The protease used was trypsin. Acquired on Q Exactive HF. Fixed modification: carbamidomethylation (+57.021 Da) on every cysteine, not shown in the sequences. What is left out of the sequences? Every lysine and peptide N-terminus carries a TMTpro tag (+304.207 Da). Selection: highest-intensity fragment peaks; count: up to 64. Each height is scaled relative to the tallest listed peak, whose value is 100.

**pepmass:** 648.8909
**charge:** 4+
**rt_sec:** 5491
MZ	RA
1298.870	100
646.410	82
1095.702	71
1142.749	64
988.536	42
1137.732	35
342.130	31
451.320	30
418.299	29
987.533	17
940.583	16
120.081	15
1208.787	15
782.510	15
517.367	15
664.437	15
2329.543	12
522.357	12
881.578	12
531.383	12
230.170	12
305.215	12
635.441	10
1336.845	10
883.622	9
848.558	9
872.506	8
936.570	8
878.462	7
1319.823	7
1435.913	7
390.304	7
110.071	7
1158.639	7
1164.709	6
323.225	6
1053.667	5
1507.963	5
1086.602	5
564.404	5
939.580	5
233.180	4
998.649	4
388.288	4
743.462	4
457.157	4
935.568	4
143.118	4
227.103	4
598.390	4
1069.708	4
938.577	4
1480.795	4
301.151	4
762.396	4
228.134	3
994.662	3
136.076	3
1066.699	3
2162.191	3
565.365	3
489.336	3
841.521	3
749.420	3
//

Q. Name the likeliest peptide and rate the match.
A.
1) LLDPEDVAVQLPDKK 99%

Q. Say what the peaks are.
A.
646.410: b3
1095.702: y4
342.130: int DPE
451.320: y1
418.299: b1
987.533: b6
1208.787: y5
531.383: b2
305.215: intact tag
1336.845: y6
883.622: y2
872.506: b5
1319.823: y6-NH3
1435.913: y7
390.304: a1
1086.602: b7
998.649: y3
743.462: b4
457.157: int DPED

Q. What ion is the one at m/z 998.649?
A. m/z 998.649 is due to y3, that is, the last 3 residues (DKK), charge 1+.

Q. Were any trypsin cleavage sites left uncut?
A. The missed-cleavage count is 1, with no cut after K14.

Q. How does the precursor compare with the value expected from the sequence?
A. The calculated value is m/z 648.8912, and the resulting error is -0.4 ppm.

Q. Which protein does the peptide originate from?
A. Utrophin (Utrn, G3V7L1), residues 227 to 241.